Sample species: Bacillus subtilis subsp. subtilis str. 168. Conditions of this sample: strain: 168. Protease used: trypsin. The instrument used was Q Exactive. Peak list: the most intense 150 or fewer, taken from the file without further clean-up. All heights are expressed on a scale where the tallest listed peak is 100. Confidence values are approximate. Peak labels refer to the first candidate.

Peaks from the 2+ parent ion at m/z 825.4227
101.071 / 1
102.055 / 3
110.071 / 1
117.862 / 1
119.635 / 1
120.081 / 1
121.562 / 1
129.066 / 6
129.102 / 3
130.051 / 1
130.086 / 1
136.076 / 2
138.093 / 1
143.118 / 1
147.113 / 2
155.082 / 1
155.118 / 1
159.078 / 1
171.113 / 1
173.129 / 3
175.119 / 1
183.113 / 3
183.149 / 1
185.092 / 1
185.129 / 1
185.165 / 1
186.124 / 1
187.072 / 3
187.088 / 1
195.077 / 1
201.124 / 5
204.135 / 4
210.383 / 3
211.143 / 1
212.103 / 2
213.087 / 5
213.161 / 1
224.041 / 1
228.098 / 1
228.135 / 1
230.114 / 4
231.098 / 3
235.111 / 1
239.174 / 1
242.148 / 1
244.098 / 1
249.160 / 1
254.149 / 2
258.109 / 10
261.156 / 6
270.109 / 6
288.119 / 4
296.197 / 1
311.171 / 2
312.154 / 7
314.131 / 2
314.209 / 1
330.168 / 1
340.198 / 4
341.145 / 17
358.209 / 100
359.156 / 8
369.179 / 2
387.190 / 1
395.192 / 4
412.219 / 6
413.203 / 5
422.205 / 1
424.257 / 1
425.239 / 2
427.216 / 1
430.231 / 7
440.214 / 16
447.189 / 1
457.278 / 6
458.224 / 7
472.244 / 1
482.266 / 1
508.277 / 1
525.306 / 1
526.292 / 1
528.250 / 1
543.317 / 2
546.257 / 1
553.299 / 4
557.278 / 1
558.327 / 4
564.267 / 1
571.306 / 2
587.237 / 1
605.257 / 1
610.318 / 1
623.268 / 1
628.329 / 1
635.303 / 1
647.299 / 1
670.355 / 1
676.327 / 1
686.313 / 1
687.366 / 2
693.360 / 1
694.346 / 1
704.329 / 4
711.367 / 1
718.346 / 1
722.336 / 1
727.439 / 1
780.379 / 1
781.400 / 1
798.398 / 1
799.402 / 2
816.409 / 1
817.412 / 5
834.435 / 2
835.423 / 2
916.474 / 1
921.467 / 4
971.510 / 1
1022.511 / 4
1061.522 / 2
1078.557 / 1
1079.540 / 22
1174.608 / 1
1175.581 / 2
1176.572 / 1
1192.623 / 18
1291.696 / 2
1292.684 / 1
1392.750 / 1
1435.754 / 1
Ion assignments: [(147.11, "y1 +K"), (204.14, "y2 +G"), (261.16, "y3 +G"), (358.21, "y4 +P"), (457.28, "y5 +V"), (558.33, "y6 +T"), (687.37, "y7 +Q[Deamidated]"), (834.44, "y8 +F"), (921.47, "y9 +S"), (1022.51, "y10 +T"), (1079.54, "y11 +G"), (1192.62, "y12 +L"), (1291.70, "y13 +V"), (1392.75, "y14 +T"), (129.07, "b2 +AG"), (258.11, "b3 +E"), (359.16, "b4 +T"), (458.22, "b5 +V"), (571.31, "b6 +L"), (628.33, "b7 +G"), (816.41, "b9 +TS"), (129.10, "y1-H2O"), (130.09, "y1-NH3"), (186.12, "y2-H2O"), (340.20, "y4-H2O"), (817.41, "y8-NH3"), (1061.52, "y11-H2O"), (1174.61, "y12-H2O"), (341.15, "b4-H2O"), (440.21, "b5-H2O"), (553.30, "b6-H2O"), (610.32, "b7-H2O"), (711.37, "b8-H2O"), (798.40, "b9-H2O"), (101.07, "a2"), (230.11, "a3"), (430.23, "a5"), (543.32, "a6"), (143.12, "internal LG-CO"), (155.08, "internal PG"), (159.08, "internal GT"), (171.11, "internal LG"), (173.13, "internal TV-CO"), (183.11, "internal TV-H2O"), (185.17, "internal VL-CO"), (187.07, "internal GE"), (201.12, "internal TV"), (212.10, "internal PGG"), (213.09, "internal ET-H2O"), (213.16, "internal VL"), (231.10, "internal ET"), (254.15, "internal VPG"), (270.11, "internal GET-H2O"), (288.12, "internal GET"), (296.20, "internal TVL-H2O"), (311.17, "internal VPGG"), (312.15, "internal ETV-H2O"), (314.21, "internal TVL"), (330.17, "internal ETV"), (387.19, "internal GETV"), (427.22, "internal Q[Deamidated]TVP"), (102.06, "E immonium"), (120.08, "F immonium")]
Peptide: AGETVLGTSFQ[Deamidated]TVPGGK (0.99)
Calculated monoisotopic mass: 1648.8308 Da | Precursor mass error: +0.0 ppm | Matched intensity: 82% | Backbone bonds with an ion: 15 of 16 | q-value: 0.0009 | Source protein: Ribokinase (rbsK, P36945) | Observed mass: 1648.831 Da | Order taken from the database: A1-G2